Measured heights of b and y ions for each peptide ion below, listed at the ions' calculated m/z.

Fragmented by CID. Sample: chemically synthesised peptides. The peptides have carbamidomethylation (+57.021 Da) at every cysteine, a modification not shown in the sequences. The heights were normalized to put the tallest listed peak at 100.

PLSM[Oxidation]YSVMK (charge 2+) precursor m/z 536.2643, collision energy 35
211.144 (int. 16) <b2>
278.153 (int. 9) <y2>
298.176 (int. 7) <b3>
314.162 (int. 3) <y5^2>
377.222 (int. 4) <y3>
431.196 (int. 6) <y7^2>
445.212 (int. 7) <b4>
464.254 (int. 17) <y4>
487.738 (int. 14) <y8^2>
608.275 (int. 6) <b5>
627.317 (int. 17) <y5>
695.307 (int. 4) <b6>
774.352 (int. 14) <y6>
794.375 (int. 12) <b7>
861.384 (int. 100) <y7>
925.416 (int. 16) <b8>
974.469 (int. 23) <y8>

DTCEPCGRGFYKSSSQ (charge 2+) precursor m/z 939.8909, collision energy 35
321.140 (int. 1) <y3>
377.113 (int. 2) <b3>
408.173 (int. 3) <y4>
452.214 (int. 1) <y8^2>
506.155 (int. 5) <b4>
517.195 (int. 1) <b9^2>
530.265 (int. 1) <y9^2>
536.267 (int. 12) <y5>
590.729 (int. 2) <b10^2>
603.208 (int. 1) <b5>
672.261 (int. 2) <b11^2>
687.317 (int. 38) <y12^2>
699.331 (int. 11) <y6>
736.308 (int. 2) <b12^2>
751.838 (int. 6) <y13^2>
763.239 (int. 2) <b6>
779.824 (int. 24) <b13^2>
823.340 (int. 12) <b14^2>
831.854 (int. 16) <y14^2>
846.399 (int. 3) <y7>
866.856 (int. 16) <b15^2>
882.377 (int. 100) <y15^2>
903.421 (int. 9) <y8>
976.361 (int. 9) <b8>
1033.383 (int. 2) <b9>
1059.522 (int. 2) <y9>
1116.543 (int. 8) <y10>
1180.451 (int. 23) <b10>
1276.574 (int. 3) <y11>
1343.514 (int. 34) <b11>
1373.627 (int. 33) <y12>
1471.609 (int. 20) <b12>
1502.669 (int. 3) <y13>
1558.641 (int. 1) <b13>
1645.673 (int. 1) <b14>
1662.700 (int. 1) <y14>
1732.705 (int. 1) <b15>

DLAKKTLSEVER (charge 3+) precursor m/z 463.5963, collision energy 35
175.119 (int. 26) <y1>
202.119 (int. 10) <y3^2>
214.629 (int. 1) <b4^2>
229.118 (int. 26) <b2>
266.640 (int. 1) <y4^2>
278.676 (int. 2) <b5^2>
300.155 (int. 5) <b3>
304.162 (int. 9) <y2>
310.156 (int. 4) <y5^2>
329.200 (int. 6) <b6^2>
366.698 (int. 3) <y6^2>
385.742 (int. 5) <b7^2>
403.230 (int. 35) <y3>
428.250 (int. 14) <b4>
429.258 (int. 14) <b8^2>
481.269 (int. 24) <y8^2>
493.779 (int. 2) <b9^2>
532.273 (int. 25) <y4>
543.314 (int. 11) <b10^2>
545.317 (int. 60) <y9^2>
556.345 (int. 19) <b5>
580.835 (int. 100) <y10^2>
607.835 (int. 11) <b11^2>
619.305 (int. 50) <y5>
637.377 (int. 10) <y11^2>
657.393 (int. 4) <b6>
732.389 (int. 9) <y6>
770.477 (int. 4) <b7>
833.436 (int. 13) <y7>
857.509 (int. 2) <b8>
961.531 (int. 6) <y8>
986.552 (int. 4) <b9>
1085.620 (int. 1) <b10>